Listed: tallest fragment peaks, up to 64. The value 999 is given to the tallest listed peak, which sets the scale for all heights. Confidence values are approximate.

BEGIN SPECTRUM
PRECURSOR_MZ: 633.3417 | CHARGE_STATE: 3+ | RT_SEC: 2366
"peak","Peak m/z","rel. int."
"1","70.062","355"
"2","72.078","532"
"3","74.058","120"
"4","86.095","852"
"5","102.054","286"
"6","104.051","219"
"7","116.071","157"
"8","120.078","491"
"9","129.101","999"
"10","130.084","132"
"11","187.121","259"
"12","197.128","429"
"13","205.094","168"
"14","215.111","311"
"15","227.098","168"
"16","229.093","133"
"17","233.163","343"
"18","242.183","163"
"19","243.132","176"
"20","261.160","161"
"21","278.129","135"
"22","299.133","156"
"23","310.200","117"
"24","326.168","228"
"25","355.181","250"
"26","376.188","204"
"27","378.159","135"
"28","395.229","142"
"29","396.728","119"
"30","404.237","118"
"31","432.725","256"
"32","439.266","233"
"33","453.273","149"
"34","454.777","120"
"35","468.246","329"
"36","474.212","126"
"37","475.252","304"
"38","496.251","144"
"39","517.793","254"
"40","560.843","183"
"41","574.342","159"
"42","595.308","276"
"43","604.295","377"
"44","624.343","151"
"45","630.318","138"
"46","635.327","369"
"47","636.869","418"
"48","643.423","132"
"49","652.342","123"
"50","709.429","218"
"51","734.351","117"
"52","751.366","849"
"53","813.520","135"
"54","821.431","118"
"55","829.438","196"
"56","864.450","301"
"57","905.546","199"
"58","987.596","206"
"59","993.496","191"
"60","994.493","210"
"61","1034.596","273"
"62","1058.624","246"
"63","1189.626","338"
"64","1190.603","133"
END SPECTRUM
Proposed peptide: KLFETGSTAGVQPAHAKR (low)
Observed mass: 1897.003 Da
Annotation:
imm(L/I) 86.095
imm(V) 72.078
imm(F) 120.078
imm(P) 70.062
b9^2+ 468.246
b8 864.450
imm(E) 102.054
y10 1034.596
b8^2+ 432.725
y10^2+ 517.793
b2 242.183
y7^2+ 404.237

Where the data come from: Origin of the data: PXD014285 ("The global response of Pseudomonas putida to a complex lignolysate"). Sample source (organism): Pseudomonas putida KT2440. Proteolysis: trypsin. The spectra were recorded on 6550 iFunnel Q-TOF LC/MS.